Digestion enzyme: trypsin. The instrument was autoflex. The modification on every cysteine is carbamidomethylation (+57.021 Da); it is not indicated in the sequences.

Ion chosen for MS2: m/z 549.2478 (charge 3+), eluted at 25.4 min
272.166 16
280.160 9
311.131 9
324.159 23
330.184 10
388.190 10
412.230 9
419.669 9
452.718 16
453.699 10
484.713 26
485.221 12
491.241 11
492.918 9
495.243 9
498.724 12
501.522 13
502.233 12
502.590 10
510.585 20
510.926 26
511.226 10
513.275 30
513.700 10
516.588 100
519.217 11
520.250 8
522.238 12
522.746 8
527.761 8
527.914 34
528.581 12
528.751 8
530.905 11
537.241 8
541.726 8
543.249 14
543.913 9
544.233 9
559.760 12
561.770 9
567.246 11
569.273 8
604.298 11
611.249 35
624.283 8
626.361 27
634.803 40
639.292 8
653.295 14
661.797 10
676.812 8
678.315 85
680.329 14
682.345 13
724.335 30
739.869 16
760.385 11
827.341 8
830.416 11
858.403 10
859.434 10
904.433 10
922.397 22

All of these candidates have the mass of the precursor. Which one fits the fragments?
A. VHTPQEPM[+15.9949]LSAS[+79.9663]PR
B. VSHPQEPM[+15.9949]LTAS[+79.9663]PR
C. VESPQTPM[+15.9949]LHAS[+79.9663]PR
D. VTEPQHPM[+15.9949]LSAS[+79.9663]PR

Selected: B, VSHPQEPM[+15.9949]LTAS[+79.9663]PR. b and y ions that find a matching peak: 1 for A, 8 for B, 1 for C and 1 for D.

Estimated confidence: 0.98
Fragment matches: y2 at 272.166, y5 at 611.249, y6 at 724.335, y8^2 at 484.713, y11^2 at 661.797, b3 at 324.159, b6 at 678.315, b7^2 at 388.190, b8 at 922.397, b11^2 at 604.298, y4-H3PO4 at 412.230, y5-H3PO4 at 513.275, y6-H3PO4 at 626.361, y8-CH4SO^2 at 452.718, b8-CH4SO at 858.403, b10-H2O^2 at 559.760, precursor-H3PO4^3 at 516.588, precursor-CH4SO^3 at 527.914, precursor-H2O^3 at 543.249